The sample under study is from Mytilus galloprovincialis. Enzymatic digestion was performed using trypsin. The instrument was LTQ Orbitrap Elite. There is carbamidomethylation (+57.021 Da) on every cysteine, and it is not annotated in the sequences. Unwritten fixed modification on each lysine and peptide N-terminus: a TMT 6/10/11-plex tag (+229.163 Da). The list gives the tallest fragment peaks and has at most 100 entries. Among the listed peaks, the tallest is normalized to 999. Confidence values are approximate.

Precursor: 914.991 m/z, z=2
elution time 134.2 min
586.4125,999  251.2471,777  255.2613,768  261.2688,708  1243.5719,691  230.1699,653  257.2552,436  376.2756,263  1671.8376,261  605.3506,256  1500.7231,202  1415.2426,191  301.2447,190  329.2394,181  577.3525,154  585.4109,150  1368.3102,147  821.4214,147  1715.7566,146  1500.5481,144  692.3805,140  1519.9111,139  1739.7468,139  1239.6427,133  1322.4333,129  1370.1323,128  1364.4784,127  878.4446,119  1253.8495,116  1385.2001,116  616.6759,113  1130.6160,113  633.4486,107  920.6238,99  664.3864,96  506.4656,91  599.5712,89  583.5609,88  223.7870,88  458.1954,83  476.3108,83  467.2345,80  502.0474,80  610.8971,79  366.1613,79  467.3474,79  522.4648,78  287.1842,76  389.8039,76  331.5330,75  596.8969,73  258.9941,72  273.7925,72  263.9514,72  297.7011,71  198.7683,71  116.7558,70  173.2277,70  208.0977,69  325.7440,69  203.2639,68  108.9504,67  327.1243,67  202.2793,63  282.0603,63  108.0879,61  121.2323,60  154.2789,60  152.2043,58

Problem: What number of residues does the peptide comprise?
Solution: A total of 12 residues.

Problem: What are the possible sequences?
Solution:
1. VFESEGYSDPIK [99%]

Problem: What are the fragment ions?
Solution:
* 376.2756 = y1
* 586.4125 = y3
* 1500.7231 = y11
* 329.2394 = b1
* 476.3108 = b2
* 605.3506 = b3
* 692.3805 = b4
* 821.4214 = b5
* 878.4446 = b6
* 1243.5719 = b9
* 301.2447 = a1
* 577.3525 = a3
* 664.3864 = a4
* 230.1699 = tag ion

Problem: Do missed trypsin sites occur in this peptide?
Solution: None present.

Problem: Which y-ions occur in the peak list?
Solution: y1, y3 and y11.

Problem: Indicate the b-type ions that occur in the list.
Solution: b1, b2, b3, b4, b5, b6 and b9.

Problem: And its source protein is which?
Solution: Cilia-and flagella-associated protein 96 (MGAL_10B061854, A0A8B6CAJ7), residues 67 to 78 (not unique: other genes encoding it, 1).